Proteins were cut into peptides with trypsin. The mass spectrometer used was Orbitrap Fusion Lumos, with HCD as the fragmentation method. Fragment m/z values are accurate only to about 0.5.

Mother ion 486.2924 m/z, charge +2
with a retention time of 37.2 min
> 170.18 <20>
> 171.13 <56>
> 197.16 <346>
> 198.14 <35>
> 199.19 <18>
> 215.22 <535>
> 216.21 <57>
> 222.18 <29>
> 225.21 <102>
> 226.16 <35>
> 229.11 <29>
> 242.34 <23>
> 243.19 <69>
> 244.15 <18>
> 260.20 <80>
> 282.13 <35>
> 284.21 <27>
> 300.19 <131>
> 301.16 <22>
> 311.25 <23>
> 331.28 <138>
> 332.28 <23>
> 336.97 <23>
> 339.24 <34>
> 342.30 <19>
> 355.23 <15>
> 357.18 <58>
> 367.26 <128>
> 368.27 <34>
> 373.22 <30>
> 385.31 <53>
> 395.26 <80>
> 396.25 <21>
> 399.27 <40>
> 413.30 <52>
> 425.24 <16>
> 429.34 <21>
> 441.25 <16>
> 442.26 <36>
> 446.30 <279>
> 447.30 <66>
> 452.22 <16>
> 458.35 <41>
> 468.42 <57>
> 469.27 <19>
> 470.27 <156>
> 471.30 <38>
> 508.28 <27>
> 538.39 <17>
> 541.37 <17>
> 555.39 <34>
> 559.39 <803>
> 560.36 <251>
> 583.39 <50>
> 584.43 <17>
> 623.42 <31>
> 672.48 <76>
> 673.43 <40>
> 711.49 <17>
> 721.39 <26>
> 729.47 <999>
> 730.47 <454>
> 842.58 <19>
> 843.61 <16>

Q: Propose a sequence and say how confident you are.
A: EIGLLDAIK
Match confidence: 99%
Next best: none

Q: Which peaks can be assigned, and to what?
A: 729.47 y7, 559.39 y5, 215.22 a2, 730.47 y7 iso1, 446.30 y4, 560.36 y5 iso1, 331.28 y3, 300.19 b3, 225.21 b2-H2O, 260.20 y2, 395.26 b4-H2O, 672.48 y6, 447.30 y4 iso1, 385.31 a4, 413.30 b4, 673.43 y6 iso1, 282.13 b3-H2O, 623.42 b6-H2O, 508.28 b5-H2O, 429.34 y4-NH3, 396.25 b4-H2O iso1

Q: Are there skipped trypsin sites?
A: It has none.

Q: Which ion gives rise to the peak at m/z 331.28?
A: The peak at m/z 331.28 belongs to y3, i.e. the last 3 residues (AIK), charge 1+.